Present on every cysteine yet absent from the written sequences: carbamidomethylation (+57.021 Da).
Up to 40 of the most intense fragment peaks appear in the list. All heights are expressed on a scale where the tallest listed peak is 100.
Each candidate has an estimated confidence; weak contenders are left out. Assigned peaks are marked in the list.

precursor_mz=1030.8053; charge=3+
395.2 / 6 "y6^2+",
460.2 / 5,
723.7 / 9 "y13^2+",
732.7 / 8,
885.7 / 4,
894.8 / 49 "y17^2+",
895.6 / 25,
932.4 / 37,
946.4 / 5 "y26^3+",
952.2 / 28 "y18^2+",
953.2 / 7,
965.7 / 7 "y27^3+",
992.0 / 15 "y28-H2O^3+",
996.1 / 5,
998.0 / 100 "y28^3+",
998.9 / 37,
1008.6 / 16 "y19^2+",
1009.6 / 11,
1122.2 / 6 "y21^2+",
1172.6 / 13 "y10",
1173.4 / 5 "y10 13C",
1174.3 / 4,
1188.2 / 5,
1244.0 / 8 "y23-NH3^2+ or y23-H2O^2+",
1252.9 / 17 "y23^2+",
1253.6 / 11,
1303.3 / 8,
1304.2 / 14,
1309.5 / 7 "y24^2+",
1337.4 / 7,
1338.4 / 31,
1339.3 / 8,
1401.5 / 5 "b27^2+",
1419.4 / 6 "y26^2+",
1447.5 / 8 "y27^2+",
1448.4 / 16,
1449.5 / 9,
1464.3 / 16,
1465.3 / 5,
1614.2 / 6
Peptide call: VPGYGLCTNIINGGVECGGNGPDDRVEDR
Certainty: 90%
Runners-up: none
Molecular formula: C126H200N40O47S2
Mass error: +0.3 ppm
Explained intensity: 53%
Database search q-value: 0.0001
Observed mass: 3089.394 Da
Order not shown by the fragments: Y4-G5, C7-T8, N9-I10, G13-E16, C17-G19, N20-D23, D24-E27, D28-R29

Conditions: For digestion, trypsin was used. Peptides were fragmented with CID. Fragment m/z values are accurate only to about 0.5.